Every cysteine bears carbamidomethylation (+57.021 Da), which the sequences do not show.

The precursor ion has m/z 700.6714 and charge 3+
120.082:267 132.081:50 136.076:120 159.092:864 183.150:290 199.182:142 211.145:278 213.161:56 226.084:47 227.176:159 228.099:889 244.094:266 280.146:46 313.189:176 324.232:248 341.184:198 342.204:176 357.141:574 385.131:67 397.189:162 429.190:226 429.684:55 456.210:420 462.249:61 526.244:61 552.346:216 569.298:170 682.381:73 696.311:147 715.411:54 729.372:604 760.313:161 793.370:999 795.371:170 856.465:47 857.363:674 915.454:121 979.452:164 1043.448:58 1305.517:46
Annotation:
immonium F	120.082
immonium W	159.092
int(IL-CO)	199.182
int(VI)	213.161
int(NE-H2O)	226.084
int(IL)	227.176
b2	228.099
int(NE)	244.094
int(EVI)	342.204
b3	357.141
y7-CH4SO(2+)	397.189
y7(2+)	429.190
b4	456.210
y4-CH4SO	462.249
y4	526.244
b5	569.298
b6	682.381
y6-CH4SO	696.311
y6	760.313
y7-CH4SO	793.370
y7	857.363
y8-CH4SO	979.452
y8	1043.448
Proposed sequence: [+42.0106]-ANEVILLDFWPSM[+15.9949]FGM[+15.9949]R
Probability correct: 99%
Elemental formula: C96H142N22O27S2
Calculated mass: 2098.9856 Da
Mass error: +3.2 ppm
Matched intensity: 71%
Backbone bonds with an ion: 9 of 16
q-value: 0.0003
Precursor neutral mass: 2098.992 Da

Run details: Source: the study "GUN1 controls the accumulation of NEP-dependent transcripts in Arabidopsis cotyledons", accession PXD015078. The biological source of the sample is Arabidopsis thaliana. Experimental condition: strain: Col-0; genotype: wild type; material: seedlings (cotyledons); treatment: none (no lincomycin); time: 6 days after sowing; extract: soluble protein fraction. Digestion: trypsin. The instrument was Q Exactive.